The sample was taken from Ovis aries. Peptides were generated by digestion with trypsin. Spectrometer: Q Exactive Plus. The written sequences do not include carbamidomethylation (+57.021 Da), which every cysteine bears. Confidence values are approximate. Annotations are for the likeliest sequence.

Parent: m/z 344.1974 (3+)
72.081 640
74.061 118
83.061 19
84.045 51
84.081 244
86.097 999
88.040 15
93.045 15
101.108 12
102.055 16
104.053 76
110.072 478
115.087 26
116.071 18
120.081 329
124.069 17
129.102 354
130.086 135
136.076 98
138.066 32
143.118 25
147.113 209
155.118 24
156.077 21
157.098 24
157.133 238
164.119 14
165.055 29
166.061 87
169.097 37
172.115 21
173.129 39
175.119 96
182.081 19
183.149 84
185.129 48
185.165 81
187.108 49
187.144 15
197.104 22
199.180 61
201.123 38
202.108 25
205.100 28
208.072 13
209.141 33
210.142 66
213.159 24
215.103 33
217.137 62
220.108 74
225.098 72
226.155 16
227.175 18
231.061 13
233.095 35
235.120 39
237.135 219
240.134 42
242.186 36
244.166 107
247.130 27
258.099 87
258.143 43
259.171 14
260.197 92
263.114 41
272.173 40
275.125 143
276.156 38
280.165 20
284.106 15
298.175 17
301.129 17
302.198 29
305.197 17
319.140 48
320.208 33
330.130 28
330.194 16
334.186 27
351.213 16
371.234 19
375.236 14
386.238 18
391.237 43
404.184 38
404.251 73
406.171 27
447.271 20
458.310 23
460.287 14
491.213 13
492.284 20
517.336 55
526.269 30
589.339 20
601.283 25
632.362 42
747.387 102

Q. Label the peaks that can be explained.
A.
147.113 → y1 +K
74.061 → y1^2+
276.156 → y2 +E
404.251 → y3 +K
517.336 → y4 +I
259.171 → y4^2+
632.362 → y5 +D
747.387 → y6 +D
185.129 → b2 +AL
129.102 → y1-H2O
130.086 → y1-NH3
258.143 → y2-H2O
386.238 → y3-H2O
157.133 → a2
330.130 → VDD internal
72.081 → imm(V)
84.045 → imm(E-H2O)
84.081 → imm(K-NH3)
86.097 → imm(L/I)
88.040 → imm(D)
101.108 → imm(K)
102.055 → imm(E)

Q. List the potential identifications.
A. ALVDDIKEK - 99%